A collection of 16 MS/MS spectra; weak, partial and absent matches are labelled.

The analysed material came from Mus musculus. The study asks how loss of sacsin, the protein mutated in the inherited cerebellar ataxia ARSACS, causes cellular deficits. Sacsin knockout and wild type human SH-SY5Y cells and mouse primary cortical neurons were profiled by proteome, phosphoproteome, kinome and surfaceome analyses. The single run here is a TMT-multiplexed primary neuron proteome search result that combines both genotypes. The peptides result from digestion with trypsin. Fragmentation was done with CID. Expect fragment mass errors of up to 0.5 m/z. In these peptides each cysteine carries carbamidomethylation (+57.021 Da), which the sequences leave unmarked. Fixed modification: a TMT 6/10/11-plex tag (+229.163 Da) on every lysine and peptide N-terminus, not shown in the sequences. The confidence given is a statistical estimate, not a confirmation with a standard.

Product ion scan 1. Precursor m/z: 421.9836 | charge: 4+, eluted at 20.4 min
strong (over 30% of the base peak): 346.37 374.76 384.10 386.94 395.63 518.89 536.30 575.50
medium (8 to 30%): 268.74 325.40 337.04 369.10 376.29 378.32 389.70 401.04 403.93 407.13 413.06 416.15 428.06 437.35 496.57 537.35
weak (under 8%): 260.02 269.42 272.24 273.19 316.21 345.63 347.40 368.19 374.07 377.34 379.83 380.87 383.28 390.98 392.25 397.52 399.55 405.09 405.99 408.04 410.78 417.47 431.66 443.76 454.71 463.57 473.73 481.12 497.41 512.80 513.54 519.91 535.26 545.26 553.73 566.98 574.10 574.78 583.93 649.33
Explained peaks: nothing assigned
Best candidate: unknown

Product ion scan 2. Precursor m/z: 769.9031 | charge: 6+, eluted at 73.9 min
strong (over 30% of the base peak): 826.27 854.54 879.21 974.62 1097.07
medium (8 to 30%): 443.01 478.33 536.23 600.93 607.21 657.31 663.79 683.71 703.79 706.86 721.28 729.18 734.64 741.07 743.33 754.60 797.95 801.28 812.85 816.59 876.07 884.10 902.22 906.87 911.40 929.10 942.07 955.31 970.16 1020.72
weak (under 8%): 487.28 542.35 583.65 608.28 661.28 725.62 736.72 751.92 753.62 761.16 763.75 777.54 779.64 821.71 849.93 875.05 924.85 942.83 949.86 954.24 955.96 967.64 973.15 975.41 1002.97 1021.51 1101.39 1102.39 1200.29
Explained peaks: nothing assigned
Best candidate: unassigned

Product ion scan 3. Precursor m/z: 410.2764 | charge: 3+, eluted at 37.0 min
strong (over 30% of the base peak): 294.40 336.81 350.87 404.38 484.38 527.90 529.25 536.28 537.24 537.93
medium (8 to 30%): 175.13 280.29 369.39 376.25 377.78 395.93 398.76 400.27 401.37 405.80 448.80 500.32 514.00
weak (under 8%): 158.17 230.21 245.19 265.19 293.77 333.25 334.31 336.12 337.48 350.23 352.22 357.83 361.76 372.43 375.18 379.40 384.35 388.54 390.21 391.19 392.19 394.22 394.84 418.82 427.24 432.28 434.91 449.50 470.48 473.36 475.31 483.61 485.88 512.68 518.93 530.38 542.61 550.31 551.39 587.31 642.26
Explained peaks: 350.87: b2++, 529.25: y5, 527.90: b6++, 404.38: prec-H2O+++, 484.38: b5++, 294.40: b1++, 448.80: b4++, 175.13: y1, 530.38: y5 iso1, 333.25: y3, 432.28: y4
Best candidate: KIPVASR
Reliability: 70%
Lower-ranked matches: KIPGISR, 15%

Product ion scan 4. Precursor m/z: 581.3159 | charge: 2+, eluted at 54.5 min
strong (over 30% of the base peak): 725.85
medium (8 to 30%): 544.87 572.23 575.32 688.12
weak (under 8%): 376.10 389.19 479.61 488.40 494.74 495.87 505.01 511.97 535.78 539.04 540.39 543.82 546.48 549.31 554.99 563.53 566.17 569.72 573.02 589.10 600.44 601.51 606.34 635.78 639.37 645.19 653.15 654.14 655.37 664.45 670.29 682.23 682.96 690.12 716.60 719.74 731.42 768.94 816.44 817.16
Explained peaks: nothing assigned
Best candidate: no confident match

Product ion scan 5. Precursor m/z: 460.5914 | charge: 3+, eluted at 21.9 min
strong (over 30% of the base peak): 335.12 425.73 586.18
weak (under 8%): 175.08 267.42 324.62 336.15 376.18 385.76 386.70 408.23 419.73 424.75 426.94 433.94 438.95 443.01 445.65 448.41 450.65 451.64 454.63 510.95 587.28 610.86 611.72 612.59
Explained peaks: 454.63: prec-H2O+++
Best candidate: GHSRTHSRGR
Reliability: 15%
Lower-ranked matches: M(+15.99)QEELQK, 15%

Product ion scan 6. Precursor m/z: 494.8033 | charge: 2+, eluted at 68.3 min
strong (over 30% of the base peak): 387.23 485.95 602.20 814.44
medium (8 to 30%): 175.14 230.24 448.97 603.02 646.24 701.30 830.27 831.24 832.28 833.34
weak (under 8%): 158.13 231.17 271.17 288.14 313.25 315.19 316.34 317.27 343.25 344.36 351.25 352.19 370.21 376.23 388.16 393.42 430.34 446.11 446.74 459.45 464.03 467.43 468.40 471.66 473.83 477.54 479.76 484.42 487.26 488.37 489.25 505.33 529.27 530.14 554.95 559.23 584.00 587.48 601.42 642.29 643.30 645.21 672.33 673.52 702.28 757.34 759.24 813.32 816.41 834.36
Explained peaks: 602.20: b4, 387.23: y3, 485.95: prec-H2O++, 814.44: b6, 701.30: b5, 603.02: b4 iso1, 175.14: y1, 388.16: y3 iso1, 672.33: y6, 317.27: b1, 487.26: b3, 158.13: y1-NH3, 559.23: y5, 430.34: b2, 702.28: b5 iso1, 288.14: y2, 673.52: y6 iso1
Best candidate: SLGDVLR
Reliability: 85%
Mass error: +0.5 ppm
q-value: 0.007
Protein match: Translation initiation factor eIF2B subunit epsilon (Eif2b5, Q8CHW4)
Taxon: Mus musculus

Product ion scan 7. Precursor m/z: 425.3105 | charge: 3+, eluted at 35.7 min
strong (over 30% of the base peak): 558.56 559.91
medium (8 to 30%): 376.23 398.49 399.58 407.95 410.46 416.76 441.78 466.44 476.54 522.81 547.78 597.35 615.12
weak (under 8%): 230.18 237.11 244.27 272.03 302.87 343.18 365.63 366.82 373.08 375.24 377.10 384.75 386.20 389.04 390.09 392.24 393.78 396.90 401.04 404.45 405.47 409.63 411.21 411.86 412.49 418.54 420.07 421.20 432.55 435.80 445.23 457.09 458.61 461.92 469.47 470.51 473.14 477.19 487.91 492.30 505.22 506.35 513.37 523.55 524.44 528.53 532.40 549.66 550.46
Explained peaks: nothing assigned
Best candidate: no peptide assigned

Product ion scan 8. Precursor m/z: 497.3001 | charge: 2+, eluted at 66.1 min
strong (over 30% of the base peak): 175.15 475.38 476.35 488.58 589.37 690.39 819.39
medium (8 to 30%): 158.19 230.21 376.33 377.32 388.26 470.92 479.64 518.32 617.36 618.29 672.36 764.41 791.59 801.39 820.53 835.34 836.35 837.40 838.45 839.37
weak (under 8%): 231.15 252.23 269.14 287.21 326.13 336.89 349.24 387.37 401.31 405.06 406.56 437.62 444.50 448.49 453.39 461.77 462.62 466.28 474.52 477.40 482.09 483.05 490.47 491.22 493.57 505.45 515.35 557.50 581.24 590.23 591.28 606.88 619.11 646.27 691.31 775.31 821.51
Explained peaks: nothing assigned
Best candidate: unknown

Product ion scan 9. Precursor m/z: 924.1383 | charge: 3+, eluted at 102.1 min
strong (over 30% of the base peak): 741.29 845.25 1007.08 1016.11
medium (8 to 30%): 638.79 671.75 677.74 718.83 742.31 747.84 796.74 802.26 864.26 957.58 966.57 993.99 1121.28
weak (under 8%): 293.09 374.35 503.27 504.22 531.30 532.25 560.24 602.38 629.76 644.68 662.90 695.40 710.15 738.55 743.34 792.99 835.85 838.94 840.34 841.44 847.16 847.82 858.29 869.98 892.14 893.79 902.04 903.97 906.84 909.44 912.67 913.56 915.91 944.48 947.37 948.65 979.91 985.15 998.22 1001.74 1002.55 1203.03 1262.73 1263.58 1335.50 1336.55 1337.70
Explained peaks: nothing assigned
Best candidate: no peptide assigned

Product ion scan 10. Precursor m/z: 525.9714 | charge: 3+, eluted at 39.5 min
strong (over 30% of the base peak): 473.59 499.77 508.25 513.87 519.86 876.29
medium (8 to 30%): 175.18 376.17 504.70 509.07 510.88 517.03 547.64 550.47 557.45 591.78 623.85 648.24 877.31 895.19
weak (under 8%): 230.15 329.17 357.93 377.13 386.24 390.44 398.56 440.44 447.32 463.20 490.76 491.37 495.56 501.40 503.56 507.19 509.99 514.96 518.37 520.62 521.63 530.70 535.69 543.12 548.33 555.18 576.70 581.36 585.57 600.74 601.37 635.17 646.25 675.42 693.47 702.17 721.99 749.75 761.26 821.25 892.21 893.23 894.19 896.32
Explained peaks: 513.87: b8++, 519.86: prec-H2O+++, 504.70: b8-H2O++, 550.47: y3, 376.17: y1, 557.45: b9++, 591.78: b10-H2O++, 490.76: y7++, 463.20: y2, 377.13: y1 iso1, 447.32: y6++
Best candidate: ATPPSLTESSK
Reliability: 45%

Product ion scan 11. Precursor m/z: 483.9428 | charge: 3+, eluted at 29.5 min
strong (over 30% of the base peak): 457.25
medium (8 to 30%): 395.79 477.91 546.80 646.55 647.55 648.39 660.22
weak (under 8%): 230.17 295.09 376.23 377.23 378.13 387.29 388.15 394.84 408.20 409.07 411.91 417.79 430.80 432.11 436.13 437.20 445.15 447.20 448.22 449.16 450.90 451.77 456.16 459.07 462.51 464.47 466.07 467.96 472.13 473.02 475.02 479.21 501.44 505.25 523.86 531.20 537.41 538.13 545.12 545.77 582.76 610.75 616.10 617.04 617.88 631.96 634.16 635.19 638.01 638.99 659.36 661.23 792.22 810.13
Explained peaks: 395.79: y4++, 660.22: b4, 477.91: prec-H2O+++, 376.23: y1, 634.16: y3, 505.25: y2, 432.11: b2, 661.23: b4 iso1, 377.23: y1 iso1, 635.19: y3 iso1
Best candidate: MALDREEK
Reliability: 80%

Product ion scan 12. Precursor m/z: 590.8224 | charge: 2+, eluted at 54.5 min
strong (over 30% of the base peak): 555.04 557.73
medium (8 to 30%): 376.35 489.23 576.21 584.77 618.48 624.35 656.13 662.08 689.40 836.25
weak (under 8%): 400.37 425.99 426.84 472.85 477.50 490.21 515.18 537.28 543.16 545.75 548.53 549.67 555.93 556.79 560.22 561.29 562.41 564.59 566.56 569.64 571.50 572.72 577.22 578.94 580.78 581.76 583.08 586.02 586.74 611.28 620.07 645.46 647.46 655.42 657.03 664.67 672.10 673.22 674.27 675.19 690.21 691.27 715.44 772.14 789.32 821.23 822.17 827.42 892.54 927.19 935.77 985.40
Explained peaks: nothing assigned
Best candidate: none found

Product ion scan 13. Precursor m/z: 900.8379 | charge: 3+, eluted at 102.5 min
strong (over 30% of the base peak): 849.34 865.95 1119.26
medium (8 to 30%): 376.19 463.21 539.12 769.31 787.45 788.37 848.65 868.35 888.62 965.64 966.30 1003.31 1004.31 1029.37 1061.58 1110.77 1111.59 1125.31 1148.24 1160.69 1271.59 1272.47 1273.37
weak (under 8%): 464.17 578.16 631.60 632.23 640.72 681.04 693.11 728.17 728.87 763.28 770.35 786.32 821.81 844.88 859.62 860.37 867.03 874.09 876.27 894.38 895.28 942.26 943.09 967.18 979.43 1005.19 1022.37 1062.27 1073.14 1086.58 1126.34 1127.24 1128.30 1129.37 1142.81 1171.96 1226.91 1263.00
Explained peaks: nothing assigned
Best candidate: no peptide assigned

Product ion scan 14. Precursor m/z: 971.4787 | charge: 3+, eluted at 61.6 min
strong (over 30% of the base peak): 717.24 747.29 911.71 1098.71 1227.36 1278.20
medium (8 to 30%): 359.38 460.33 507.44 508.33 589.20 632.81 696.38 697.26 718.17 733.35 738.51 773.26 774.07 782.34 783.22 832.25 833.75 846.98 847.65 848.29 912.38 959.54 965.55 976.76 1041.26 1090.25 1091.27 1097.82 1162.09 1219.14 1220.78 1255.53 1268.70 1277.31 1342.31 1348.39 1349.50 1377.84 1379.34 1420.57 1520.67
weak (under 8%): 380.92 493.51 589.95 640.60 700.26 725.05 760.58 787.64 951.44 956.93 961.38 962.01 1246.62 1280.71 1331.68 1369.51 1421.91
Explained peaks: nothing assigned
Best candidate: none found

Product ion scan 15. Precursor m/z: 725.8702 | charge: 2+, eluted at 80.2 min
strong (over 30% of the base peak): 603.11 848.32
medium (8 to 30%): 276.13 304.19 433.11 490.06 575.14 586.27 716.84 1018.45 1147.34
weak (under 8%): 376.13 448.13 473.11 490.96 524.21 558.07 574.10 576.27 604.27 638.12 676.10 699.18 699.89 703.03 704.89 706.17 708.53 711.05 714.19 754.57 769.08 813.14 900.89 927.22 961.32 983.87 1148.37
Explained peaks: nothing assigned
Best candidate: no peptide assigned

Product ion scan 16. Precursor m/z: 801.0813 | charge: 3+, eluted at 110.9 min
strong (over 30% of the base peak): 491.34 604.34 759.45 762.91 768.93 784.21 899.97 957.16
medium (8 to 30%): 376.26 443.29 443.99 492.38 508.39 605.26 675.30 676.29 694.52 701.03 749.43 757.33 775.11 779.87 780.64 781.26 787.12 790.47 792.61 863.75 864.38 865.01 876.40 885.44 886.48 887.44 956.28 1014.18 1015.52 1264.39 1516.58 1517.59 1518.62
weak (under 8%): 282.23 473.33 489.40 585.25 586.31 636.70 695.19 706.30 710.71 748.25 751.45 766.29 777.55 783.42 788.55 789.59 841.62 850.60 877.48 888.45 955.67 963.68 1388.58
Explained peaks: 762.91: y11++, 491.34: y2, 604.34: y3, 443.29: y6++, 675.30: y4, 956.28: b14++ or y14-H2O++, 376.26: y1, 885.44: y6, 694.52: b9++, 864.38: b12++, 1516.58: b10, 876.40: b5, 636.70: y9++, 788.55: y5, 748.25: b4, 877.48: b5 iso1, 850.60: b13-H3PO4++, 585.25: b3, 473.33: y2-H2O, 710.71: y10-H2O++, 963.68: b6
Best candidate: LEIYQSS(+79.97)QEEPIALDK
Reliability: 65%
Lower-ranked matches: LEIYQS(+79.97)SQEEPIALDK, 30%
Protein match: Nucleolar protein 4-like (Nol4l, Q6DIB4)
Taxon: Mus musculus